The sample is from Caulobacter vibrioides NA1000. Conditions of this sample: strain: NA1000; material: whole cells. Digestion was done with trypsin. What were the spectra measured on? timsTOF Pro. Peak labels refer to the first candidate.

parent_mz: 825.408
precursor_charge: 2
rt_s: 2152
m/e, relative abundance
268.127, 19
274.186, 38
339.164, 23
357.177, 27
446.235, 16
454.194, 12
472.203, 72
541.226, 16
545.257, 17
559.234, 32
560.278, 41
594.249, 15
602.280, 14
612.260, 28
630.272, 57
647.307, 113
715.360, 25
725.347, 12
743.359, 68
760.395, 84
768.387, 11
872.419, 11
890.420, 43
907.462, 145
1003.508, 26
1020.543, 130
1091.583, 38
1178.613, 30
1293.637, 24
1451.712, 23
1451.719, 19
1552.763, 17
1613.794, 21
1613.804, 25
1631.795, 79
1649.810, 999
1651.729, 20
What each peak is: {"1649.810": "precursor", "907.462": "y8", "1020.543": "y9", "647.307": "y6", "760.395": "y7", "472.203": "b5", "743.359": "b8", "630.272": "b7", "890.420": "b9", "560.278": "y5", "274.186": "y2", "1091.583": "y10", "559.234": "b6", "1178.613": "y11", "612.260": "b7-H2O", "357.177": "b4", "1003.508": "b10", "715.360": "a8", "1293.637": "y12", "339.164": "b4-H2O", "1451.712": "y14", "268.127": "b3-H2O", "1552.763": "y15", "446.235": "y4", "541.226": "b6-H2O", "602.280": "a7", "725.347": "b8-H2O", "454.194": "b5-H2O", "872.419": "b9-H2O"}
Top candidate: PTSADSALFLSNGDVR
Estimated confidence: confident, 99%
Other candidates: none close
PTMs: none
Backbone bonds with an ion: 12 of 15
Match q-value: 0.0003
Protein match: TonB-dependent receptor (CCNA_02910, A0A0H3CBS1)
Neutral mass: 1648.801 Da